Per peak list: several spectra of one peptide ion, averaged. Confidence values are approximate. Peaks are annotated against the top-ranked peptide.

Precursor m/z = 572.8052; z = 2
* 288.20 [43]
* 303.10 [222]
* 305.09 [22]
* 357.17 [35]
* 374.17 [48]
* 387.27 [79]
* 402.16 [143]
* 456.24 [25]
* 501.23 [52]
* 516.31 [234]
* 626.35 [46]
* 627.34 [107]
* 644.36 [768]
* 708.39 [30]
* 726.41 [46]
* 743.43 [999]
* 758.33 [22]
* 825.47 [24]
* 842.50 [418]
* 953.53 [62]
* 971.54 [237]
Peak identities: 288.20 y2+ +LR, 387.27 y3+ +V, 516.31 y4+ +E, 644.36 y5+ +Q, 743.43 y6+ +V, 842.50 y7+ +V, 971.54 y8+ +E, 303.10 b2+ +[+42.0106]-ME, 402.16 b3+ +V, 501.23 b4+ +V, 758.33 b6+ +QE, 626.35 y5-H2O+, 627.34 y5-NH3+, 726.41 y6-NH3+, 825.47 y7-NH3+, 953.53 y8-H2O+, 374.17 a3+, 357.17 VQE internal, 456.24 EVVQ internal
Peptide candidates:
#1 [+42.0106]-MEVVQEVLR (confidence 0.99)
PTMs: acetylation on the N-terminus
Calculated mass: 1143.5958 Da
Explained intensity: 99%
Backbone bonds with an ion: 7 of 8
Order not fixed by the main ion series: L8-R9

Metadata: This one is from Zea mays. Fragmentation was done with CID.